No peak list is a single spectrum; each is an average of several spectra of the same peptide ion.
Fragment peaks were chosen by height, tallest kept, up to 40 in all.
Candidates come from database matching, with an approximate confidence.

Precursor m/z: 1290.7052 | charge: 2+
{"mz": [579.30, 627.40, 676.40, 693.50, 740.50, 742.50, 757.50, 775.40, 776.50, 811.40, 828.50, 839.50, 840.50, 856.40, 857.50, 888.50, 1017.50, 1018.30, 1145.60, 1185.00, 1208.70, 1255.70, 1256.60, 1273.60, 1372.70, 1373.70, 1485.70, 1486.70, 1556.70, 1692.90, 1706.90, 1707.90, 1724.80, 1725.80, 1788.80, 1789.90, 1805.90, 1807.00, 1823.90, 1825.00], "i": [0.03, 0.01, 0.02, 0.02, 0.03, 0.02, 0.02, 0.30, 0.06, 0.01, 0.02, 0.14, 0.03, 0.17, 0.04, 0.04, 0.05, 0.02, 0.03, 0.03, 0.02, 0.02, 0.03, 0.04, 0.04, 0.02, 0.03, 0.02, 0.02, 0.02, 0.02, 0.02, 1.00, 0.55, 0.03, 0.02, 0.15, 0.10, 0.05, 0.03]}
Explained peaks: 579.30 = y5; 775.40 = y7; 888.50 = y8; 1017.50 = y9; 1145.60 = y10; 1273.60 = y11; 1372.70 = y12; 1485.70 = y13; 1556.70 = y14; 1724.80 = y16; 1823.90 = y17; 856.40 = b8; 1208.70 = b12; 1692.90 = b16; 1805.90 = b17; 1255.70 = y11-H2O; 1256.60 = y11-NH3; 1706.90 = y16-H2O; 1707.90 = y16-NH3; 740.50 = b7-NH3; 839.50 = b8-NH3; 828.50 = a8; 776.50 = y7 isotope; 840.50 = b8-NH3 isotope; 857.50 = b8 isotope; 1373.70 = y12 isotope; 1486.70 = y13 isotope; 1725.80 = y16 isotope; 1807.00 = b17 isotope; 1825.00 = y17 isotope
Plausible peptides: {"VLGYNPLVPAALVQQEIPVSETSR": 0.99}
Mods: none
Molecular formula: C116H190N30O36
Matched intensity: 94%
Cleavages seen: 11 of 23
Protein's organism: Schizosaccharomyces pombe
Order not shown by the fragments: V1-L7, P9-A10, P18-V19, S20-R24

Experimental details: The sample comes from Schizosaccharomyces pombe. Fragmentation by CID. Fragment tolerance: 0.5 m/z.